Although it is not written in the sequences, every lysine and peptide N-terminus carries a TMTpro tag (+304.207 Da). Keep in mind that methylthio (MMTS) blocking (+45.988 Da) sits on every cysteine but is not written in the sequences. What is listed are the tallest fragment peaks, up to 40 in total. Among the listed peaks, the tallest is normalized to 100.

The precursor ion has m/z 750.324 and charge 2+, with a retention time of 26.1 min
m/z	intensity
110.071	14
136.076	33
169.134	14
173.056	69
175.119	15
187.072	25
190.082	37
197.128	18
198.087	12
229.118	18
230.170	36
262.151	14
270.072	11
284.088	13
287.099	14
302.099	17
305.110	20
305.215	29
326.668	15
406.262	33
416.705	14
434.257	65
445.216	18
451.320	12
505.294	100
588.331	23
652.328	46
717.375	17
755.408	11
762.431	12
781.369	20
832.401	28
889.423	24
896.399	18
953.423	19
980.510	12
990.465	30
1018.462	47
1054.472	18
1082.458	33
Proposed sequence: EAM(ox)EDGEIDGN
Conf.: 0.99
Formula: C53[13C]7H95N13[15N]2O27S
Calculated mass: 1498.6418 Da
Backbone bonds with an ion: 9 of 10
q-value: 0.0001
Protein: Nucleolin (NCL, P19338)
Residues: 628-638
Observed mass: 1498.633 Da
Order not fixed by the main ion series: G10-N11
Ions assigned:
y2-NH3	173.056
int GE	187.072
y2	190.082
int ID	229.118
int EDG-H2O	284.088
y3-H2O	287.099
int EDG	302.099
y3	305.110
tag ion	305.215
a1	406.262
b1	434.257
b2	505.294
b3-CH4SO	588.331
b3	652.328
b4-CH4SO	717.375
b4	781.369
b5-CH4SO	832.401
b6-CH4SO	889.423
b5	896.399
b6	953.423
b7-CH4SO	1018.462
a7	1054.472
b7	1082.458

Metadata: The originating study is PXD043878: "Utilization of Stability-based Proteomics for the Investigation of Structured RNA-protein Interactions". Sample organism: Homo sapiens. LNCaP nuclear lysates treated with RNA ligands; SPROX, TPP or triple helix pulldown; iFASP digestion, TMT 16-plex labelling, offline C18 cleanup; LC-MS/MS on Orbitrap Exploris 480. The protease used was trypsin. Mass spectrometer Orbitrap Exploris 480, fragmentation HCD.